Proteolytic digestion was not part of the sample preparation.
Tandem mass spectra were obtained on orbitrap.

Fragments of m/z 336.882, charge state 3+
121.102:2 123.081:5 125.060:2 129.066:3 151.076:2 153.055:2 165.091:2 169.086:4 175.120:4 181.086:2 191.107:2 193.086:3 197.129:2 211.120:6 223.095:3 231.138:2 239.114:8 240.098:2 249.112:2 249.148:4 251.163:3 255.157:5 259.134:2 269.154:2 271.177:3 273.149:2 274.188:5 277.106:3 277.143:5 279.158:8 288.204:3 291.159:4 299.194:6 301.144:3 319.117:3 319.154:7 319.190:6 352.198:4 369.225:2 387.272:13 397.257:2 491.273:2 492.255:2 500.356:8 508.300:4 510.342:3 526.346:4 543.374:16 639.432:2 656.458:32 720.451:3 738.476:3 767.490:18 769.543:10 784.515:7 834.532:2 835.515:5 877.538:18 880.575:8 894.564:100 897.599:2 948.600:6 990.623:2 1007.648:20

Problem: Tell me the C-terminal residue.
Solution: Leucine or isoleucine [L/I].

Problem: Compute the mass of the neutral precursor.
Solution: The expression (m/z − 1.00728) × 3 evaluates to 1007.624 Da.

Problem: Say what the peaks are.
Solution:
- y2, 288.204
- y3, 387.272
- y4, 500.356
- y5, 656.458
- y6, 769.543
- y7, 897.599
- b2, 240.098
- b7, 877.538
- y2-NH3, 271.177
- y5-NH3, 639.432
- y7-NH3, 880.575
- b4-H2O, 491.273
- b4-NH3, 492.255

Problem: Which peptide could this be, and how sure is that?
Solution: (pyro)-QQLRLVRI
Est. probability: 99%
Could also be: none in contention

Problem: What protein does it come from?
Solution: Microtubule-actin cross-linking factor 1, isoforms 6/7 (MACF1, O94854), residues 3282 to 3289 (shared; other genes: 1).

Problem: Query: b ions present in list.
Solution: b2 and b7.